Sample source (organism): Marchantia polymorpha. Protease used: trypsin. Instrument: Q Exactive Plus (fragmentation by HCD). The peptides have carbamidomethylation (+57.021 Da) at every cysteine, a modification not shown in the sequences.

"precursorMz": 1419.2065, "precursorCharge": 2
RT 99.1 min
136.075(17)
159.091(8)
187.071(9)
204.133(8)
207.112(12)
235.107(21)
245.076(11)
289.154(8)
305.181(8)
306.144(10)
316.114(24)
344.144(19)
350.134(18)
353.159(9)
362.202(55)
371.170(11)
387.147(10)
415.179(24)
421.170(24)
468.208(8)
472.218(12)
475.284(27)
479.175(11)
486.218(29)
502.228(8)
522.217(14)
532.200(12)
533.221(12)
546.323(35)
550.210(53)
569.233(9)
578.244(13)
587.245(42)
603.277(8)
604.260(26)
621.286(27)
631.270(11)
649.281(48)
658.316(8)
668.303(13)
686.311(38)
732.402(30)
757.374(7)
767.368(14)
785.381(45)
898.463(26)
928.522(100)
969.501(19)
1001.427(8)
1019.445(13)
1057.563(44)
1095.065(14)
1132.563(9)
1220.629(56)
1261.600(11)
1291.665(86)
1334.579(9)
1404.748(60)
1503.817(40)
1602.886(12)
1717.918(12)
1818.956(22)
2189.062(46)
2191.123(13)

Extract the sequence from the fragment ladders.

Given a precursor m/z of 1419.2065 and a charge of 2+, the neutral mass equals 2836.398 Da.

Stepping through the y ions from the C-terminus, beginning from water plus a proton (19.018):
y2 204.133: +185.115 = perhaps G + K (order unknown)
y3 305.181: +101.048 = T
y4 362.202: +57.021 = G
y5 475.284: +113.082 = L/I
y6 546.323: +71.039 = A
y7 732.402: +186.079 = W
y9 928.522: +196.120 = perhaps P + V (order unknown)
y10 1057.563: +129.041 = E
y11 1220.629: +163.066 = Y
y12 1291.665: +71.036 = A
y13 1404.748: +113.083 = L/I
y14 1503.817: +99.069 = V
y15 1602.886: +99.069 = V
y16 1717.918: +115.032 = D
y17 1818.956: +101.038 = T
Remaining mass between the last y ion and MH+: 1018.45 = residues not identified by this step

b ladder, starting at 1.007 for a proton, read from the N-terminus:
b2 235.107: +234.100 = perhaps A + Y, or F + S, or H + P (order unknown)
b3 306.144: +71.037 = A
b4 421.170: +115.026 = D
b5 550.210: +129.040 = E
b6 649.281: +99.071 = V
b(n) 1019.445: +370.164 = residues not identified by this step
b(n) 1334.579: +315.134 = perhaps E + W (order unknown)

From these steps alone: <gap 234.100>ADEV<gap 370.164>TDVVLAYE<gap 196.120>WALGT<gap 185.115>. Read L as L or I.

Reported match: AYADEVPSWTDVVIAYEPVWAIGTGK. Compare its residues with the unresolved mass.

The gap of 234.100 is AY, calculated 234.100.
The gap of 370.164 is PSW, calculated 370.164.
The gap of 196.120 is PV, calculated 196.121.
The gap of 185.115 is GK, calculated 185.116.
Its calculated mass is 2836.396 Da, and the precursor gives 2836.398.

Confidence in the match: near certain, 99%
Peak annotations: imm Y at 136.075 | imm W at 159.091 | int AD at 187.071 | y2 at 204.133 | a2 at 207.112 | b2 at 235.107 | int DE at 245.076 | y3 at 305.181 | b3 at 306.144 | int ADE at 316.114 | int DEV at 344.144 | int YAD at 350.134 | int PSW-H2O at 353.159 | y4 at 362.202 | int PSW at 371.170 | int ADEV at 415.179 | b4 at 421.170 | int PSWT at 472.218 | y5 at 475.284 | int YADE at 479.175 | int WTDV at 502.228 | a5 at 522.217 | b5-H2O at 532.200 | y6 at 546.323 | b5 at 550.210 | int PSWTD at 587.245 | a6 at 621.286 | b6-H2O at 631.270 | b6 at 649.281 | int PSWTDV at 686.311 | y7 at 732.402 | y9 at 928.522 | b9-H2O at 1001.427 | b9 at 1019.445 | y10 at 1057.563 | y20 2+ at 1095.065 | y11 at 1220.629 | y12 at 1291.665 | b12 at 1334.579 | y13 at 1404.748 | y14 at 1503.817 | y15 at 1602.886 | y16 at 1717.918 | y17 at 1818.956